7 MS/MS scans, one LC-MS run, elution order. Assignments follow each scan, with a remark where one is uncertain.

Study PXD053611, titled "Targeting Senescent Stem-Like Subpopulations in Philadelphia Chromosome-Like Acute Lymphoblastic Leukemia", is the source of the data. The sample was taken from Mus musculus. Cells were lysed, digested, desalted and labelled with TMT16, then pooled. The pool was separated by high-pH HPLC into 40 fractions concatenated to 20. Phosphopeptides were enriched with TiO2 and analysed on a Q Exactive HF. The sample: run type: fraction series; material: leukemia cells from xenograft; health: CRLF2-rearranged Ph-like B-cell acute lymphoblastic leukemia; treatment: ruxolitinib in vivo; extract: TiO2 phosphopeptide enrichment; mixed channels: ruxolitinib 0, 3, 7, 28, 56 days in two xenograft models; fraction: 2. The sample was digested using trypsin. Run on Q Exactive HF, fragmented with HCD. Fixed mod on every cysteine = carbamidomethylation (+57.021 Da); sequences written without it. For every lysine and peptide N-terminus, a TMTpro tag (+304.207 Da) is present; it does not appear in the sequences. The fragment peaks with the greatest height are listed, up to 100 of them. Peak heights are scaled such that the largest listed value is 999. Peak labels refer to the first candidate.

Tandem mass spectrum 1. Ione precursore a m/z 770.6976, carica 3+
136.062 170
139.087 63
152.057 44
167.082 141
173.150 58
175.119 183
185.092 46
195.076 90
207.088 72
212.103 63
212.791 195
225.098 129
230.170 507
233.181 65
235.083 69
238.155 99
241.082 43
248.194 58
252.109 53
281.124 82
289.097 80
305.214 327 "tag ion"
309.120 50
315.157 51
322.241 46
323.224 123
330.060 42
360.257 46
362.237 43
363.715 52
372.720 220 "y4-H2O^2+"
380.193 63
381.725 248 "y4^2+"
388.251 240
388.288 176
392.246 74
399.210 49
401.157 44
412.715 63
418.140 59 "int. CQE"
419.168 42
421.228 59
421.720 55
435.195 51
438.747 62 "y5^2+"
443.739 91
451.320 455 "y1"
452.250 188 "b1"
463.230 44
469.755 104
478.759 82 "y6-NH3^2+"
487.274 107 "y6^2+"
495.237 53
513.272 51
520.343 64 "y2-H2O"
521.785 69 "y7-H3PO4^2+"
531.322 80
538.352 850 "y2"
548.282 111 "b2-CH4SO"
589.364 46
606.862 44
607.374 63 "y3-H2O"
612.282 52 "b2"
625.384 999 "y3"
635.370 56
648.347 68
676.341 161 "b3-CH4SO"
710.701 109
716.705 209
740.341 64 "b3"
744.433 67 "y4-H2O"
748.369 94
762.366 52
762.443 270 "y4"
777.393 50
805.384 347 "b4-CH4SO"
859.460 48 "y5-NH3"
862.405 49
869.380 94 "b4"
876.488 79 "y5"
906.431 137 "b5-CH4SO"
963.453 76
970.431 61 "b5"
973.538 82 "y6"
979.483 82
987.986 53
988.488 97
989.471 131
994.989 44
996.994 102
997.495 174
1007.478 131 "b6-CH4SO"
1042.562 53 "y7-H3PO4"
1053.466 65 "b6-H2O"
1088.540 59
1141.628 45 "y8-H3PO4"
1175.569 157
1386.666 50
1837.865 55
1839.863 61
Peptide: M[Oxidation]CQETTVS[Phospho]PNHSSK
Confidence: almost certain
Precursor error: +1.4 ppm

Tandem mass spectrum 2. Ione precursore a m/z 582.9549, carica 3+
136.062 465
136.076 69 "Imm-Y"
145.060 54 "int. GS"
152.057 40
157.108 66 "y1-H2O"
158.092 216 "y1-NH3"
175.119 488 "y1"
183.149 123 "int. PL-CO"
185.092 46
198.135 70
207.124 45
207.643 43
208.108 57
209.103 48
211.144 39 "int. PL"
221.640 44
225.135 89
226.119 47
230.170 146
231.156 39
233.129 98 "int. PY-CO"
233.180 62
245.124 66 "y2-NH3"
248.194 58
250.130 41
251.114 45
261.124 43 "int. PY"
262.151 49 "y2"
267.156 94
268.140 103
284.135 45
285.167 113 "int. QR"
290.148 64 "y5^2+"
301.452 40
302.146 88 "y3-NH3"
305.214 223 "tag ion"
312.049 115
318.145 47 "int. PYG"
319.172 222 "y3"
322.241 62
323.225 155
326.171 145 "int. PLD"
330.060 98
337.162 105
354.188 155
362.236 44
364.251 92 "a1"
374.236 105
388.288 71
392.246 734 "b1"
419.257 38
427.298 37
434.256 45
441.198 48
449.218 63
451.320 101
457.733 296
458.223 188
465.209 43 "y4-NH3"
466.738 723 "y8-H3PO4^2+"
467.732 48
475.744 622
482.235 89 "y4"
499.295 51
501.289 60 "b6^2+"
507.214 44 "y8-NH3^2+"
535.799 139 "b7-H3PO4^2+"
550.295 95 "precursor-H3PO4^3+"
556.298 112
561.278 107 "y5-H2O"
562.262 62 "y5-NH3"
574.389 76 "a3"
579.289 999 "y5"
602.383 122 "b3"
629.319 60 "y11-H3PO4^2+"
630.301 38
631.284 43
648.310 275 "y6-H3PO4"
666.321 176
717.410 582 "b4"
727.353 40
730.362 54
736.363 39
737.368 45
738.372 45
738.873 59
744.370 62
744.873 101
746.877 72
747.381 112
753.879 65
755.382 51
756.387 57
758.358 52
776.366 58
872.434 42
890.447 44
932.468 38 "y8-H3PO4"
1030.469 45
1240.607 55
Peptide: SPLDQRS[Phospho]PYGSR
Confidence: almost certain
Precursor error: +0.4 ppm

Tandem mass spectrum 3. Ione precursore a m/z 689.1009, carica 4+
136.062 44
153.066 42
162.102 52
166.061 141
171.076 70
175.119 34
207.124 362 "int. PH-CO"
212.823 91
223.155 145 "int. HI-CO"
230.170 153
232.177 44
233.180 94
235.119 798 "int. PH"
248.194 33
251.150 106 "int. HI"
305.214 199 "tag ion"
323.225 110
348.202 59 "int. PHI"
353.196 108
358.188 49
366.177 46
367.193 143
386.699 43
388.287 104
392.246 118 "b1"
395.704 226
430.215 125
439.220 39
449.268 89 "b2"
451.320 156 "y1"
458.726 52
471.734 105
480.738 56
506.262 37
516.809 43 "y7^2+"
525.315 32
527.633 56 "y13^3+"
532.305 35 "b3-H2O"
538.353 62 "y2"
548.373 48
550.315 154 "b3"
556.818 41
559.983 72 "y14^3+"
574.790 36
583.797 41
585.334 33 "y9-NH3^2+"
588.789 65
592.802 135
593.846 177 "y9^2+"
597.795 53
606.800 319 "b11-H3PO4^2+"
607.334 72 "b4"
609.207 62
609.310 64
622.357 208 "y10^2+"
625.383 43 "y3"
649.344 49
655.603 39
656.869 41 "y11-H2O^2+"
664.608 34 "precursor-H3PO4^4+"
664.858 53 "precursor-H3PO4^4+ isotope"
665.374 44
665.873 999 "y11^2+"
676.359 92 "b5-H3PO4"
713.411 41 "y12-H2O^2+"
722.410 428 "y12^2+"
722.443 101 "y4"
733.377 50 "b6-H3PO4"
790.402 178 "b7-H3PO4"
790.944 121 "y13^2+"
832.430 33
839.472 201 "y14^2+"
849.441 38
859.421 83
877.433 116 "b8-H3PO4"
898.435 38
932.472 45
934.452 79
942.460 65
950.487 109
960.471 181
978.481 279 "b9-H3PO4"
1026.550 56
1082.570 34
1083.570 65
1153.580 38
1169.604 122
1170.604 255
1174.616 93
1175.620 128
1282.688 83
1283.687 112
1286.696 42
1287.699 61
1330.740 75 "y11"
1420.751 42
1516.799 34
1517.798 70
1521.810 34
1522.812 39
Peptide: SGTGS[Phospho]GGSTPHISGPGPGRPSSK
Confidence: almost certain
Precursor error: -1.7 ppm

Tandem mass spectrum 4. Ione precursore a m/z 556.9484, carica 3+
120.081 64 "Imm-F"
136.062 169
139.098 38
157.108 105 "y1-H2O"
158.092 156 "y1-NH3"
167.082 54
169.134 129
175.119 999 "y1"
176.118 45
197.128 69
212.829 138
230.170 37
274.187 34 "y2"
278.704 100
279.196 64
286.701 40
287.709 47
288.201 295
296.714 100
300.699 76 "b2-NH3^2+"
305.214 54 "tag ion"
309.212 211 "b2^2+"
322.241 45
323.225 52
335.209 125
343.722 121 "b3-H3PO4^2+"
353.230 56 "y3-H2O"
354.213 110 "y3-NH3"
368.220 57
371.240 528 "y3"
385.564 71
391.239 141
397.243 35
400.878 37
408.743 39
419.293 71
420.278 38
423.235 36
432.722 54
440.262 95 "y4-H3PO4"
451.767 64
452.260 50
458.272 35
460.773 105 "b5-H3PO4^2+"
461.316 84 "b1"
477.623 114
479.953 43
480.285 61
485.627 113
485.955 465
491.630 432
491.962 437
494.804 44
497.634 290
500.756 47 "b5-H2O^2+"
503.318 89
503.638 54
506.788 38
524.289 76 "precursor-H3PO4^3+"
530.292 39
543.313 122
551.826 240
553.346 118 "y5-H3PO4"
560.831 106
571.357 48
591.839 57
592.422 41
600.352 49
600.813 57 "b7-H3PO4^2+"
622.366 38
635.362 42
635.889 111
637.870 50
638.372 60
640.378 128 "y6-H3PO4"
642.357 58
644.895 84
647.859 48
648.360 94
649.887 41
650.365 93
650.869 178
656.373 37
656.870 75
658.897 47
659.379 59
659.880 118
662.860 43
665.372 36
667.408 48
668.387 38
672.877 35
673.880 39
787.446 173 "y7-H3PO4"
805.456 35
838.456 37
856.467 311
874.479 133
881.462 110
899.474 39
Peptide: RRS[Phospho]FSIS[Phospho]PVR
Confidence: about even
Lower-ranked matches: RRS[Phospho]FS[Phospho]ISPVR - about even

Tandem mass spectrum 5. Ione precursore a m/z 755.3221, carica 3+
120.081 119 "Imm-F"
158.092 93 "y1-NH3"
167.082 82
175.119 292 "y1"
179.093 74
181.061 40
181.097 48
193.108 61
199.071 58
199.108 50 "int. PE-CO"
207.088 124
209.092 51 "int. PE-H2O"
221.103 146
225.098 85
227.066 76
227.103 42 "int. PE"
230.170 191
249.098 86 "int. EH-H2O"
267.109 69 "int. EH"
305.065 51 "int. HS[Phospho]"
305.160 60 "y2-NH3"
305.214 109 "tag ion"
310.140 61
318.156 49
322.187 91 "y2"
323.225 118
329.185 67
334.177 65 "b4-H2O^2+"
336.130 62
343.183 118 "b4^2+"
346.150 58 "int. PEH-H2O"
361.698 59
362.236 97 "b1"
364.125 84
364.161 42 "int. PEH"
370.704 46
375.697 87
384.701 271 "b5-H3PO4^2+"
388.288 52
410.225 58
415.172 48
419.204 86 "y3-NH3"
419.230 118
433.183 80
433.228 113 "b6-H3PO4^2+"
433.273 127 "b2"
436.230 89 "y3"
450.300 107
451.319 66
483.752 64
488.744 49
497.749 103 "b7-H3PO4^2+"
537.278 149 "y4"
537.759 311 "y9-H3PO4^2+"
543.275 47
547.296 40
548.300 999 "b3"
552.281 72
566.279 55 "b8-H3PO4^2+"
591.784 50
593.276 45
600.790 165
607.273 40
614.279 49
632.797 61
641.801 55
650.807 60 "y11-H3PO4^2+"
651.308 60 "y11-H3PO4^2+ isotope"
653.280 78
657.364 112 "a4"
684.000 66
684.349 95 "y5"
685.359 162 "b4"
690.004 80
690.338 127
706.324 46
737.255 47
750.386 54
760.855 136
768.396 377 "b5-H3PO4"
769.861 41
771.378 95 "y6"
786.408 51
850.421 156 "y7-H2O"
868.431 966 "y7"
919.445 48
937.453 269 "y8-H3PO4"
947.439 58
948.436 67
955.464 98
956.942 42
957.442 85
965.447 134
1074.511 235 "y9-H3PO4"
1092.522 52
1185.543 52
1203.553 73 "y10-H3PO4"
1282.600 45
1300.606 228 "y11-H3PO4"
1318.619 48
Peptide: GADHT[Phospho]PEHS[Phospho]PSFTNFR
Confidence: almost certain
Precursor error: +1.0 ppm

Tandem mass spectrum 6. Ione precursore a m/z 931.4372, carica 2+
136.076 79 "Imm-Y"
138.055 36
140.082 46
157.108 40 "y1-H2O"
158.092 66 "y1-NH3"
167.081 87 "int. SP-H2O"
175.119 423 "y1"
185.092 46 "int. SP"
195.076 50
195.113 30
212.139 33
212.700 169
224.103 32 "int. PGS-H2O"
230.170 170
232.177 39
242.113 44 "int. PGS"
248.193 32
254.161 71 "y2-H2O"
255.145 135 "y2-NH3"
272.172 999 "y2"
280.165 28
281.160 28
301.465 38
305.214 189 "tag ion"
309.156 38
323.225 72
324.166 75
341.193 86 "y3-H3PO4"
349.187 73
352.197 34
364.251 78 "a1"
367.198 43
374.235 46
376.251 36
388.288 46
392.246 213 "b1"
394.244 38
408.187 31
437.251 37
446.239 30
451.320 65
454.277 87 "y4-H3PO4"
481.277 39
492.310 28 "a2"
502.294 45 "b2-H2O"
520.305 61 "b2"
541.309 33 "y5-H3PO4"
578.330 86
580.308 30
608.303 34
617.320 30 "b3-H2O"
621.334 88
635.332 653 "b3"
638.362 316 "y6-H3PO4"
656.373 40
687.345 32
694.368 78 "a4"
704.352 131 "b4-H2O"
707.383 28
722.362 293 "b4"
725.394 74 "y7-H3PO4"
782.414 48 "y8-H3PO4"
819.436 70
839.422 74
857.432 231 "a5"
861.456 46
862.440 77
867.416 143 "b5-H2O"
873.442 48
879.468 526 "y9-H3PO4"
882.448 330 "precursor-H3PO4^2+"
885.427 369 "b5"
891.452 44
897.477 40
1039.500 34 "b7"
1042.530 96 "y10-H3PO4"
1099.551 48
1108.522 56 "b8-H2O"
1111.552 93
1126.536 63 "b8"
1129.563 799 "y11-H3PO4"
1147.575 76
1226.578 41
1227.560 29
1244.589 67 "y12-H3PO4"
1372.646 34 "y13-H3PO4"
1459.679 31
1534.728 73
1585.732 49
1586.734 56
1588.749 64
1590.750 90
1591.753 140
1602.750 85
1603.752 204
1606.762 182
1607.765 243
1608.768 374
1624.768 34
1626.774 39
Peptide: SQDSYPGSPSLS[Phospho]PR
Confidence: almost certain
Precursor error: +1.0 ppm

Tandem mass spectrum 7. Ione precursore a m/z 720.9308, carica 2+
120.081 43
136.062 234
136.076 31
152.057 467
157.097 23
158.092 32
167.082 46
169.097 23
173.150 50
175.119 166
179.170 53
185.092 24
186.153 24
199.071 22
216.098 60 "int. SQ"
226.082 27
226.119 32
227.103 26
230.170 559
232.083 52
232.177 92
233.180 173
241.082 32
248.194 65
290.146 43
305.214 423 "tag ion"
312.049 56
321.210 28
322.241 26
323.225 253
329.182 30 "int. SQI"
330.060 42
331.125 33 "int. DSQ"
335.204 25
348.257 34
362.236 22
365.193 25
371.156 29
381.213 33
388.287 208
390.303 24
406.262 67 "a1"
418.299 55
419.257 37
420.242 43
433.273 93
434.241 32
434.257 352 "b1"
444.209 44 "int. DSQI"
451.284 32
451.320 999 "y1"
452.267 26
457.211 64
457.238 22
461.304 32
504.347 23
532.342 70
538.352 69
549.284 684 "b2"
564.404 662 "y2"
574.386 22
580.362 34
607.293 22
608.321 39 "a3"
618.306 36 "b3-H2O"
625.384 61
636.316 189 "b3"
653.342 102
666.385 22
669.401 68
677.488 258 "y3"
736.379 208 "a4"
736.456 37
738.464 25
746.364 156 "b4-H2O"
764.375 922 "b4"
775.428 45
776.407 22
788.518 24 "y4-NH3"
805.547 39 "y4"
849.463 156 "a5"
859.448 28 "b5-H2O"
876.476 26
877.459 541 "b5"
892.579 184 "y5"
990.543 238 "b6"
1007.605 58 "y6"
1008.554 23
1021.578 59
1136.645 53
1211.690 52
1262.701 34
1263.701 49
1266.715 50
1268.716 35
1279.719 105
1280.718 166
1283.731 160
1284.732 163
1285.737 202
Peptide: EDSQILK
Confidence: almost certain
Precursor error: -0.7 ppm